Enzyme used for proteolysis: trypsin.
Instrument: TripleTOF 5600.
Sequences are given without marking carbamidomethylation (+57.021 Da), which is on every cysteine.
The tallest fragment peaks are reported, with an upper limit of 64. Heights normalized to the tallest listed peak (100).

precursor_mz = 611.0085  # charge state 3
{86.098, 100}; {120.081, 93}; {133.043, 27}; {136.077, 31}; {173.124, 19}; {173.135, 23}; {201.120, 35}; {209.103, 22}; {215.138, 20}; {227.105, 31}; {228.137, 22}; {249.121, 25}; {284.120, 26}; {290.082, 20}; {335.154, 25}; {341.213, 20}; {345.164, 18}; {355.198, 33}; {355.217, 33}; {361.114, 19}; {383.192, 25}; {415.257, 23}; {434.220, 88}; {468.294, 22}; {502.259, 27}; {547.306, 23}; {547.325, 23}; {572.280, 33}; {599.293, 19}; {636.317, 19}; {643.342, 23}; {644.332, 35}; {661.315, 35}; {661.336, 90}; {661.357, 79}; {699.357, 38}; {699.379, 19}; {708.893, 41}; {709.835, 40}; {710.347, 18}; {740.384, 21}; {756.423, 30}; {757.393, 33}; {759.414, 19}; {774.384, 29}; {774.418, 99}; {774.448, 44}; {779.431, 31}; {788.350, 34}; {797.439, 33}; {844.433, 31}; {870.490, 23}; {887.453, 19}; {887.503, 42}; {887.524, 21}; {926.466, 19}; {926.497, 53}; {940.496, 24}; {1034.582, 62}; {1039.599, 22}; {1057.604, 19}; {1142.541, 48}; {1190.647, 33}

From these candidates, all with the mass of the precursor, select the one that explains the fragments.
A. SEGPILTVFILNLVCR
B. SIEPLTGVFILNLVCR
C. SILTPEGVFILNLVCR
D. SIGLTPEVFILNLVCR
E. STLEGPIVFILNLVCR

Candidate C. Series b and y, matched ions: 9 for A, 10 for B, 13 for C, 10 for D and 9 for E.

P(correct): 99%
Fragment assignments: {"immonium L/I": 86.098, "immonium F": 120.081, "immonium C(cam)": 133.043, "b2": 201.120, "y3-NH3++": 209.103, "int. LT": 215.138, "int. PE": 227.105, "int. LN": 228.137, "y2": 335.154, "int. PEGV": 383.192, "b4": 415.257, "y3": 434.220, "y4": 547.306, "y5": 661.336, "y12++": 708.893, "y6-NH3": 757.393, "y13++": 759.414, "y6": 774.418, "b8-H2O": 779.431, "b8": 797.439, "y7-NH3": 870.490, "y7": 887.503, "b9-H2O": 926.497, "y8": 1034.582, "b10-H2O": 1039.599, "b10": 1057.604}